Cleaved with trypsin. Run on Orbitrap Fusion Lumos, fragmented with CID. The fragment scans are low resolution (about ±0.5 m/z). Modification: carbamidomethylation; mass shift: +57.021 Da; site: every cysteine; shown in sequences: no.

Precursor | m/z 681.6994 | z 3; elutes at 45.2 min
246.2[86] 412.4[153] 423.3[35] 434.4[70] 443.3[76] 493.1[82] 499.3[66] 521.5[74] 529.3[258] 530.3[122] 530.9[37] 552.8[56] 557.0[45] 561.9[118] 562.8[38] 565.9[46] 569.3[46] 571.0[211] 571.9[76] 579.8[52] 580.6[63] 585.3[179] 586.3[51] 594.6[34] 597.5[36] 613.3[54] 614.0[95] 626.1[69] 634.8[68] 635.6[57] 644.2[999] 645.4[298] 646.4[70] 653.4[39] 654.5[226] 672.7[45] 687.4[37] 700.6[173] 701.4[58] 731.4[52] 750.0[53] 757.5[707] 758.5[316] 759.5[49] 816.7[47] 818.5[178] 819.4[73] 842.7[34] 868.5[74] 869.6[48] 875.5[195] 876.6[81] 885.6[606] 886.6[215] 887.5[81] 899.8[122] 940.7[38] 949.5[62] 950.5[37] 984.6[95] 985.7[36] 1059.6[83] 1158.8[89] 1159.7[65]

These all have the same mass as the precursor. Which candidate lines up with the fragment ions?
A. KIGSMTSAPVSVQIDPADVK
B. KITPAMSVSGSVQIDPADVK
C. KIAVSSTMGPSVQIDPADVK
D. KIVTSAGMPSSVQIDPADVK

C. b and y ion matches: 16 for A, 15 for B, 23 for C and 14 for D.

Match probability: 0.99
Marked peaks:
| m/z | ion |
|---|---|
| 246.2 | y2 |
| 412.4 | b4 |
| 443.3 | y8^2 |
| 493.1 | y9^2 |
| 499.3 | b5 |
| 529.3 | y5 |
| 569.3 | b6-NH3 |
| 571.0 | b12-H2O^2 |
| 579.8 | b12^2 |
| 585.3 | y11^2 |
| 613.3 | y12^2 |
| 644.2 | y6 or b13^2 |
| 687.4 | b7 |
| 700.6 | b14^2 |
| 757.5 | y7 |
| 758.5 | y7 isotope |
| 818.5 | b8 |
| 819.4 | b8 isotope |
| 868.5 | y8-NH3 |
| 869.6 | y8-NH3 isotope |
| 875.5 | b9 |
| 876.6 | b9 isotope |
| 885.6 | y8 |
| 886.6 | y8 isotope |
| 899.8 | b18^2 |
| 984.6 | y9 |
| 985.7 | y9 isotope |
| 1059.6 | b11 |
| 1158.8 | b12 |
| 1159.7 | b12 isotope |